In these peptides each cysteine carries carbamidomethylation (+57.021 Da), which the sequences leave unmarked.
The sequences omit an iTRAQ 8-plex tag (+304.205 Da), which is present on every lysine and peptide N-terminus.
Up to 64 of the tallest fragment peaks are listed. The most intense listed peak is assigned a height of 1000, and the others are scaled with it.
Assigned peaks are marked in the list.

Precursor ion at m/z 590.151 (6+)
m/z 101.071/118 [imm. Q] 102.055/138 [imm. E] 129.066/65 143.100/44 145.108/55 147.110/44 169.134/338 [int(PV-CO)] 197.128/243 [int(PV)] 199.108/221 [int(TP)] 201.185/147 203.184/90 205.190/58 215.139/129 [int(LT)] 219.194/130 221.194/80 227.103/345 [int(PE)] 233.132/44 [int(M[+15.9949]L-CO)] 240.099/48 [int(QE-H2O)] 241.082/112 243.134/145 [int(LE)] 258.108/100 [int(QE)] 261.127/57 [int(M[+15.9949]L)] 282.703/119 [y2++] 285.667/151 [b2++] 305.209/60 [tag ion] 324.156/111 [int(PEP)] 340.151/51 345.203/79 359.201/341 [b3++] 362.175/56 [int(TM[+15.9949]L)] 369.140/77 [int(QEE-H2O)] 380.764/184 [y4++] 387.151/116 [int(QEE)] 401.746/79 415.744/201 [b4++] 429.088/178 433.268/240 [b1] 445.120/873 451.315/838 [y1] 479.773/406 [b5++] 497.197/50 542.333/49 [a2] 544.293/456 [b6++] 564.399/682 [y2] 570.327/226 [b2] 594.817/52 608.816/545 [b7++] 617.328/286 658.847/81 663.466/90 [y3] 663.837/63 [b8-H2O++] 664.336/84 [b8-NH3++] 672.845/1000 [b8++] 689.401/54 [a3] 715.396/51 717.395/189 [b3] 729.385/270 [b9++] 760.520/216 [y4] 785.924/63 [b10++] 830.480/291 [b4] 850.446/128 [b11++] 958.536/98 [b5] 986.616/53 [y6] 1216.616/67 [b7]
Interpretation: QHFIQEEQILEIDCTM[+15.9949]LTPEPVLK
Confidence in the match: 0.99
Next best: -
Theoretical neutral mass: 3534.8564 Da
Intensity explained: 78%
Bonds covered: 16 of 23
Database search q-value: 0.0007
Source protein: Glycine--tRNA ligase (Gars1, Q5I0G4)
Neutral mass: 3534.862 Da

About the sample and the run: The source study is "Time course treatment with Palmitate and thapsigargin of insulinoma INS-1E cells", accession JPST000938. Origin (species): Rattus rattus. Sample conditions: material: INS-1E insulinoma cells; strain: INS-1E. Proteins were subjected to digestion with trypsin. Instrument used: LTQ Orbitrap Velos. Fragmentation used: HCD.